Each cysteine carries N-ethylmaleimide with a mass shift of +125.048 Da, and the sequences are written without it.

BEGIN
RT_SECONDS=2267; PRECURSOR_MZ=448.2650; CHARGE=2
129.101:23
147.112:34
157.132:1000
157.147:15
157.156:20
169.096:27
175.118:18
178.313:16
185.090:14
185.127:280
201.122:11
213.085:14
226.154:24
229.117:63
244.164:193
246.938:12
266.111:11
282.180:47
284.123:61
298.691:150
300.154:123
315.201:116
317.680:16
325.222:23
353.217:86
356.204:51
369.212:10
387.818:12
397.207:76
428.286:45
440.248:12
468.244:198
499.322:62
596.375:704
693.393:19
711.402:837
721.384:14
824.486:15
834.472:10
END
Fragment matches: a2 157.13 | y7 711.40 | y6 596.38 | b2 185.13 | b5 468.24 | y2 244.16 | y6²⁺ 298.69 | b3 300.15 | y3 315.20 | int(PALA) 353.22 | b4 397.21 | int(ID) 229.12 | y5 499.32 | int(DPA) 284.12 | y7²⁺ 356.20 | int(PAL) 282.18 | y4 428.29 | y1 147.11 | int(PA) 169.10 | y2-H2O 226.15 | y1-H2O 129.10 | y7-H2O 693.39 | y8 824.49 | int(DP) 213.09 | int(DP-CO) 185.09 | a5 440.25 | int(ID-CO) 201.12 | a4 369.21
Best candidate: AIDPALAPK (prob. 0.99)
Modified residues: none | Elemental formula: C41H70N10O12 | Monoisotopic mass: 894.5175 Da | Precursor error: -2.3 ppm | Matched intensity: 96% | Residues whose order the peaks leave open: none

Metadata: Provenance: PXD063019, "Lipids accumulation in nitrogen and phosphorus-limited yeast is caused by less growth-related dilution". Species listed for the study: Yarrowia lipolytica and Rhodotorula toruloides. The sample: strain: IFO0880; material: cells; method: label-free data-dependent acquisition, Orbitrap Fusion Lumos. Proteolysis: trypsin. Method used for fragmentation: HCD.